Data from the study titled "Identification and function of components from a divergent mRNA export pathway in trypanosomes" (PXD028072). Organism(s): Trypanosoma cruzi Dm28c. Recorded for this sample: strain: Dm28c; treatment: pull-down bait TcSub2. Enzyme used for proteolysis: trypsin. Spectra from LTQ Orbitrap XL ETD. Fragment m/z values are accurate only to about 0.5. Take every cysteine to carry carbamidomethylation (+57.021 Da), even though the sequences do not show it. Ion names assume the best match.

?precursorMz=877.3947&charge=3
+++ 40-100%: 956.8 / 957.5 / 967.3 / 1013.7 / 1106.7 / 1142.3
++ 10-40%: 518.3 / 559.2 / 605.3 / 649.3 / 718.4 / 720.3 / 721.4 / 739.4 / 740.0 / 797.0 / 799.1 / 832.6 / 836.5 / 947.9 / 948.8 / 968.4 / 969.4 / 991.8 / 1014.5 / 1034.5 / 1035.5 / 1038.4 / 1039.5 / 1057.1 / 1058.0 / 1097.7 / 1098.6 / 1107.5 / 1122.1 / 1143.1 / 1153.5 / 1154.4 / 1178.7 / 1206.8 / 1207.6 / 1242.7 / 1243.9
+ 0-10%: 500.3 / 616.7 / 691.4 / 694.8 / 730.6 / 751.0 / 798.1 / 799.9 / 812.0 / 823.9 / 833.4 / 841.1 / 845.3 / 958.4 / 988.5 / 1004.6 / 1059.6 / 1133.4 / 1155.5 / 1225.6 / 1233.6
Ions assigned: 518.3 [y4], 649.3 [y5], 720.3 [y6], 967.3 [y8], 1038.4 [y9], 1153.5 [y10], 799.1 [y15(2+)], 956.8 [y17(2+)], 1013.7 [y18(2+)], 1106.7 [y19(2+)], 1142.3 [y20(2+)], 1206.8 [y21(2+)], 605.3 [b5], 718.4 [b6], 1034.5 [b8], 739.4 [b13(2+)], 797.0 [b14(2+)], 832.6 [b15(2+)], 1057.1 [b19(2+)], 1242.7 [b22(2+)], 500.3 [y4-H2O], 694.8 [b12-H2O(2+)], 1233.6 [b22-H2O(2+)], 721.4 [y6 13C], 968.4 [y8 13C], 1035.5 [b8 13C], 1039.5 [y9 13C], 1154.4 [y10 13C]
Leading candidate: AFEAWLCRPTSSADASCAMEIEK (confident, 99%)
Mods: only the fixed ones
Formula: C111H172N30O38S3
Theoretical neutral mass: 2629.1611 Da
Matched intensity: 60%
Bonds covered: 13 of 22
Source protein: Importin N-terminal domain-containing protein (TCDM_07317, V5BAA2)
Protein's organism: Trypanosoma cruzi
Observed mass: 2629.162 Da
Stretches of unproven order: A1-F2, C7-R8, P9-A13, S16-C17, E20-E22